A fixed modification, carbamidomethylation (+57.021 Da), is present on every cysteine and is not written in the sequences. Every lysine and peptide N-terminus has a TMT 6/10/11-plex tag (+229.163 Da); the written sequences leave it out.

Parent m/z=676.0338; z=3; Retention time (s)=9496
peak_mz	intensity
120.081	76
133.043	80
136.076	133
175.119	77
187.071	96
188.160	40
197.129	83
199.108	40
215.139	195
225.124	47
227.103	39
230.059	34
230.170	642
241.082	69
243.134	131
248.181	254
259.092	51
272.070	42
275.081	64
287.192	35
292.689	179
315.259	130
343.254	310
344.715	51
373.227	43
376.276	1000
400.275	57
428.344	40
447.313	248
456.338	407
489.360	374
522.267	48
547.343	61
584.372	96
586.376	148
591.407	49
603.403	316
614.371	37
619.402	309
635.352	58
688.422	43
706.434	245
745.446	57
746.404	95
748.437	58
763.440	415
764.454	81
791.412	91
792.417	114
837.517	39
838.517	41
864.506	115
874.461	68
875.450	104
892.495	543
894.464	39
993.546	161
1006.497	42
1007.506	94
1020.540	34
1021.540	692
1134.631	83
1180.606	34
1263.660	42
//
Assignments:
y1+: 376.276
y2+: 489.360
y3+: 603.403
b1+: 343.254
b2+: 456.338
b3+: 619.402
b4+: 706.434
b6+: 892.495
b7+: 1021.540
b8+: 1134.631
b9+: 1263.660
y3-NH3+: 586.376
y4-NH3+: 746.404
y5-H2O+: 874.461
y5-NH3+: 875.450
b4-H2O+: 688.422
b5-H2O+: 745.446
a1+: 315.259
a2+: 428.344
a3+: 591.407
a6+: 864.506
a7+: 993.546
int GE: 187.071
int EL-CO: 215.139
int EL-H2O: 225.124
int EE-H2O: 241.082
int EL: 243.134
int EE: 259.092
int CN: 275.081
imm C(cam): 133.043
imm Y: 136.076
intact tag: 230.170
Sequence: IIYSGEELECNLK [near certain]
Modified residues: only the fixed ones
Formula: C84[13C]8H150N18[15N]2O28S
Calculated monoisotopic mass: 2025.0858 Da
Precursor error: -3.1 ppm
Share of listed intensity explained: 72%
Bond coverage: 11 of 12
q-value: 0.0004
From protein: Fibronectin type III domain-containing protein 3B (FNDC3B, Q53EP0)

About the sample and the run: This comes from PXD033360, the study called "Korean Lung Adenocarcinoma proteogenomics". Source species: Homo sapiens. The sample: material: lung tissue; clinical group: never-smoker lung adenocarcinoma without EGFR or ALK alteration; extract: tryptic peptides, high-pH reversed-phase fraction, global proteome; fraction: 17. The digesting enzyme was trypsin. Precursors were fragmented using HCD; instrument: Q Exactive.